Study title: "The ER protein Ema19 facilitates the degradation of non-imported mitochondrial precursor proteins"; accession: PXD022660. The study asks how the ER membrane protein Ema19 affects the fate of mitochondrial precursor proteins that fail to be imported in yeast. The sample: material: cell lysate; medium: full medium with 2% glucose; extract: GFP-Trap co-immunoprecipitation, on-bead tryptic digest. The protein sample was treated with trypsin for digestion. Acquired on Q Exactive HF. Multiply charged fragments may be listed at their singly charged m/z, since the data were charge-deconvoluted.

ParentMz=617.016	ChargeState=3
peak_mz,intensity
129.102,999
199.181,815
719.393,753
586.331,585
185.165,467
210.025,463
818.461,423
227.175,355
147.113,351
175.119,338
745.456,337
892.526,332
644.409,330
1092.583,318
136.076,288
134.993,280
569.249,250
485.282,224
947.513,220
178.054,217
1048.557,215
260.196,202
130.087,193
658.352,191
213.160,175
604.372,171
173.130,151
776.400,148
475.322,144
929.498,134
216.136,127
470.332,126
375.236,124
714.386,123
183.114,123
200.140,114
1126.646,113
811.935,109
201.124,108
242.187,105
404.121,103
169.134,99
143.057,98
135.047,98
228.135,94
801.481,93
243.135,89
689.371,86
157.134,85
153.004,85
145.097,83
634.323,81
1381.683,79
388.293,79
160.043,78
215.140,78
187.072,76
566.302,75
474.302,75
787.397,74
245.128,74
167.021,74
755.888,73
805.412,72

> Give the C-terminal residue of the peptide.
Residue: lysine (K).

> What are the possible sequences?
IILKDFATEVDESKLK - 0.99

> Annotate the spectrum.
129.102,y1-H2O
130.087,y1-NH3
147.113,y1
199.181,a2
227.175,b2
242.187,y2-H2O
260.196,y2
388.293,y3
475.322,y4
604.372,y5
719.393,y6
801.481,b7
811.935,y14++
818.461,y7
929.498,y8-H2O
947.513,y8
1048.557,y9
1381.683,y12